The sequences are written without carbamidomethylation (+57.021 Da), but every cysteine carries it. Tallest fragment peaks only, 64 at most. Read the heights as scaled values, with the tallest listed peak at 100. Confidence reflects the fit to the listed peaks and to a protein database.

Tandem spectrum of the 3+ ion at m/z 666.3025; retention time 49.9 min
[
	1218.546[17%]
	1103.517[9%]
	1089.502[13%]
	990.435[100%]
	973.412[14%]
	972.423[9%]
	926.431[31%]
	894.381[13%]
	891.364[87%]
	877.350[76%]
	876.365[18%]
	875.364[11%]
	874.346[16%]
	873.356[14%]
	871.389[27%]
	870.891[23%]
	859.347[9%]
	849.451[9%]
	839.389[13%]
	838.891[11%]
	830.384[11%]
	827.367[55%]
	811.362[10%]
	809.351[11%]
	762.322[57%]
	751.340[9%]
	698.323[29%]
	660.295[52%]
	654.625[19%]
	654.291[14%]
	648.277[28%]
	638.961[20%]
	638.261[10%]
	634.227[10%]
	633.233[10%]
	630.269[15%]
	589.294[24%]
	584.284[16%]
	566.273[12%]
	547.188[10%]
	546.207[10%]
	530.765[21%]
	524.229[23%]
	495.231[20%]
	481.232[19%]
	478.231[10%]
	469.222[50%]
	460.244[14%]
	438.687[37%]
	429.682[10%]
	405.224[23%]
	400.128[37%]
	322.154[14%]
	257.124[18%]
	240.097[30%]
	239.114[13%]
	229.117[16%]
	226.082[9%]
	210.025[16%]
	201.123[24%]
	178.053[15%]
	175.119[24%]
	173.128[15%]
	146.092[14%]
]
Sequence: QQCFSKDIVENYFM(+31.99)R
Probability: 0.90
Elemental formula: C86H129N23O28S2
Mass error: +1.9 ppm
Intensity explained: 60%
Bond coverage: 9 of 14
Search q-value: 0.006
From protein: Transcription intermediary factor 1-beta (TRIM28, Q13263)
Position in protein: 122-136
Protein's organism: Homo sapiens
Explained peaks: 175.119 = y1, 201.123 = internal-DI-28, 229.117 = internal-DI, 239.114 = b2-18, 240.097 = b2-17, 257.124 = b2, 400.128 = b3-17, 438.687 = b7-18^2, 478.231 = internal-FSKD, 495.231 = b8-18^2, 546.207 = b4-18, 630.269 = y4-18, 634.227 = b5-17, 648.277 = y4, 660.295 = precursor-18^3, 762.322 = y5, 830.384 = b13^2, 870.891 = y13^2, 871.389 = y13^2 13C, 873.356 = y6-18, 874.346 = y6-17, 876.365 = b7-18, 877.350 = b7-17, 891.364 = y6, 894.381 = b7, 972.423 = y7-18, 973.412 = y7-17, 990.435 = y7, 1089.502 = b9-17, 1103.517 = y8, 1218.546 = y9

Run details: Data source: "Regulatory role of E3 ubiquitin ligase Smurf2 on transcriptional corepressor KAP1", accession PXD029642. Sample source (organism): Homo sapiens. Conditions of this sample: strain: HEK293T; material: cells; genotype: FLAG-KAP1 overexpression. The protein sample was treated with trypsin for digestion. Instrument = Q Exactive; fragmentation = HCD.